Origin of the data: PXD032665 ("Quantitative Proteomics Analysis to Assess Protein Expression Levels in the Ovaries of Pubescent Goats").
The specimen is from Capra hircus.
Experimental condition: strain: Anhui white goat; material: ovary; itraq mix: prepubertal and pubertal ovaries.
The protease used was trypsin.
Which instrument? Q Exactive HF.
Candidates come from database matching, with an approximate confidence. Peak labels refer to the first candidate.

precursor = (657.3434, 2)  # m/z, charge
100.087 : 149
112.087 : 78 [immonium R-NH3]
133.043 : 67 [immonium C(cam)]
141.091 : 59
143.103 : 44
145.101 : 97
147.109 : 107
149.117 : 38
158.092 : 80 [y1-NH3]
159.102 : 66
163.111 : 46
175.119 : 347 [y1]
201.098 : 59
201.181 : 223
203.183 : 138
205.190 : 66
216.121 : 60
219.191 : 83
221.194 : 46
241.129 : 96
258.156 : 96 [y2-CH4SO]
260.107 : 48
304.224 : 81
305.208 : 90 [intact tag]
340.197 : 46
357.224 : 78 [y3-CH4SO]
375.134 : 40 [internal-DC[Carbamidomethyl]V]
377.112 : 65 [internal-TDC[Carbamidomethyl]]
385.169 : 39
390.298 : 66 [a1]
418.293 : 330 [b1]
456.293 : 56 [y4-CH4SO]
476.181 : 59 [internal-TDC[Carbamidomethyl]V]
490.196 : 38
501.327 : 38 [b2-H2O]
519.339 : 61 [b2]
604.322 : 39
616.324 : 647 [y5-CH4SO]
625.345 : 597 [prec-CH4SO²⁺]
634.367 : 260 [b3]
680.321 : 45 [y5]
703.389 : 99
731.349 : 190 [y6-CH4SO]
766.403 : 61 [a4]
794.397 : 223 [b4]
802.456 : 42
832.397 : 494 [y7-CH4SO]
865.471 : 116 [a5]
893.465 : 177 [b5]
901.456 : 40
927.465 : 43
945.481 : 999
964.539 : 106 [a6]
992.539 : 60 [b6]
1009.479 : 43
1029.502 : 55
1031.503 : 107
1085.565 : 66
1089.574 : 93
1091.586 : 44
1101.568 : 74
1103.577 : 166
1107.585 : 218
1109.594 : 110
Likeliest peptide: [iTRAQ8plex]-LTDC[Carbamidomethyl]VVM[Oxidation]R (very strong)
Modified residues: an iTRAQ 8-plex tag on the N-terminus, carbamidomethylation on C4 and oxidation on M7; Formula: C47[13C]7H96N15[15N]O17S2; Monoisotopic mass: 1312.6786 Da; Precursor error: -4.8 ppm; Explained intensity: 54%; Measured neutral mass: 1312.672 Da; Residues the ladder does not order: none